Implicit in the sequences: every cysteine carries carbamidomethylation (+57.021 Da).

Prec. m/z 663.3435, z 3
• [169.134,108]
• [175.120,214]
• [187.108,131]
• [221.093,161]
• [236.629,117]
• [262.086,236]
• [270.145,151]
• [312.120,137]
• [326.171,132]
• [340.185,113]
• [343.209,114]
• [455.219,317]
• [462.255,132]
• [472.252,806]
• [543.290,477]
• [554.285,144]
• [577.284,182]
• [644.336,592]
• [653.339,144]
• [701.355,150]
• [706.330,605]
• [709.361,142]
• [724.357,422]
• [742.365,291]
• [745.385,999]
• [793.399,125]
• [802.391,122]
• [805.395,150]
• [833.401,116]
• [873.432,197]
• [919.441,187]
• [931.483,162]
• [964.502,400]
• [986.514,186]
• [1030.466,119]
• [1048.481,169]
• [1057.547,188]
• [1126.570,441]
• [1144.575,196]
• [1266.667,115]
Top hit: YGLPYHAALASVTTAPAER - high, 99%
Explained intensity: 57%
Cleavages seen: 11 of 18
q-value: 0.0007
From protein: Amidohydrolase-related domain-containing protein (SMACR_09539, A0A8S9A0V4)
Residues: 468-486
Order not fixed by the main ion series: Y1-G2, L3-A7, P16-E18
Assignments: y1 at 175.120, internal SV at 187.108, b2 at 221.093, y4(2+) at 236.629, internal TAP at 270.145, y4-NH3 at 455.219, y4 at 472.252, y5 at 543.290, y6 at 644.336, internal PYHAAL at 653.339, y7 at 745.385, b7 at 802.391, b8 at 873.432, y9 at 931.483, b9 at 986.514, b10 at 1057.547, b11-H2O at 1126.570, b11 at 1144.575

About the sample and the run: Organism: Sordaria macrospora. The sample: material: mycelium; medium: Sordaria Westergaard's medium with 50 nM biotin and 40 mg/L arginine; time: 4 days growth; treatment: biotin boost 10 µM, 30 min; extract: biotin affinity purification (Strep-Tactin). Protease used: trypsin. Note that the instrument was Q Exactive HF. Note that fragments of known charge are reported as if singly charged.